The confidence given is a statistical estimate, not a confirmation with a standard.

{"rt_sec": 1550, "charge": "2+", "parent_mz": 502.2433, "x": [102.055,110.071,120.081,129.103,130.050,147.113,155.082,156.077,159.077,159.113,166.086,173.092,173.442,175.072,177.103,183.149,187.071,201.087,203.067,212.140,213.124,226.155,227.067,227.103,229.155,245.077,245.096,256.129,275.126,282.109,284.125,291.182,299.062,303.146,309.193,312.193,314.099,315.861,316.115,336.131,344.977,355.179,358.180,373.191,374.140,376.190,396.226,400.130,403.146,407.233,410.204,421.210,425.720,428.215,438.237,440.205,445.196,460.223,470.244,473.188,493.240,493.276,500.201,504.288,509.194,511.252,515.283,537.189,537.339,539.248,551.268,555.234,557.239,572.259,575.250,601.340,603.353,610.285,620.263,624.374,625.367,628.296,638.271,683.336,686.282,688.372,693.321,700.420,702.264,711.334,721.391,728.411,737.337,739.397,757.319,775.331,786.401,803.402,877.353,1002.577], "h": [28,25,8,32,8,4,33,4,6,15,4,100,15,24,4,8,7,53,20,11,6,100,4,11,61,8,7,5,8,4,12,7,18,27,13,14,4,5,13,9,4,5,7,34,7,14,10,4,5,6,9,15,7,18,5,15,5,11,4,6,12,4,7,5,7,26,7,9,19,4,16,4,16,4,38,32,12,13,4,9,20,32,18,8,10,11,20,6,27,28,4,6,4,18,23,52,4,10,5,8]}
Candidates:
  AEDSPKM[Oxidation]PL (prob. 99%)
Elemental formula: C42H70N10O16S; Intensity explained: 42%; Backbone bonds with an ion: 6 of 8; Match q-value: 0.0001; Protein: E3 ubiquitin-protein ligase RNF213 (RNF213, Q63HN8); Position in protein: 2849-2857; Taxon: Homo sapiens; Measured neutral mass: 1002.472 Da
Matched peaks:
y2	229.155
y3	376.190
y4	504.288
y5	601.340
y6	688.372
y7	803.402
b2	201.087
b3	316.115
b4	403.146
b5	500.201
b6	628.296
b7	775.331
y3-64	312.193
y3-18	358.180
y5-64	537.339
y6-64	624.374
y7-64	739.397
b6-18	610.285
b7-64	711.334
b7-18	757.319
a2	173.092
precursor-64^2+	470.244
precursor-18^2+	493.240
PKM[Oxidation] internal	373.191
DSPK internal	428.215
SPKM[Oxidation] internal	460.223
immonium E	102.055

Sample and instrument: organism=Homo sapiens. Protease: none. Recorded on Orbitrap Fusion.